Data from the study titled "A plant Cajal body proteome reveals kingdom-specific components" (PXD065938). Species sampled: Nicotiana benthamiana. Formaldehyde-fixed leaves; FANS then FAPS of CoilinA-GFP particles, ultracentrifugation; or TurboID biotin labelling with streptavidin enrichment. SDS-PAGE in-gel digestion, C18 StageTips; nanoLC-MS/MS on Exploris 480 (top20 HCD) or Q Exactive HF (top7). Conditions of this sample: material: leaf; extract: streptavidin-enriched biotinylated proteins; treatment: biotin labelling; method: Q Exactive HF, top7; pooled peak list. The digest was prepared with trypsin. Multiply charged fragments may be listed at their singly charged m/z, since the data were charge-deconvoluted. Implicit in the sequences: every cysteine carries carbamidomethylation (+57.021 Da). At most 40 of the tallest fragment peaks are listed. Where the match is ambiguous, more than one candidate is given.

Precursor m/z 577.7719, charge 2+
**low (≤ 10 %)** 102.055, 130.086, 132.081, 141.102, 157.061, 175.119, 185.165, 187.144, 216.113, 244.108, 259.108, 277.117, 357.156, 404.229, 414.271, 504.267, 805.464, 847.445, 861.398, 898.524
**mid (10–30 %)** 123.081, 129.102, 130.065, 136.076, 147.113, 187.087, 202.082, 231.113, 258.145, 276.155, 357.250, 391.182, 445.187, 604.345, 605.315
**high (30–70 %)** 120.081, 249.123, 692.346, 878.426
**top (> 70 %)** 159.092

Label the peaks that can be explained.
ion	m/z
a1	102.055
imm(F)	120.081
y1-H2O	129.102
y1-NH3	130.086
y1	147.113
imm(W)	159.092
a2	249.123
y2-H2O	258.145
b2-H2O	259.108
y2	276.155
b2	277.117
y3	391.182
b3-H2O	445.187
y4	504.267
y5	605.315
y6	692.346
y7-NH3	861.398
y7	878.426

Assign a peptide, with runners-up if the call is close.
EFWSTIDEK 0.99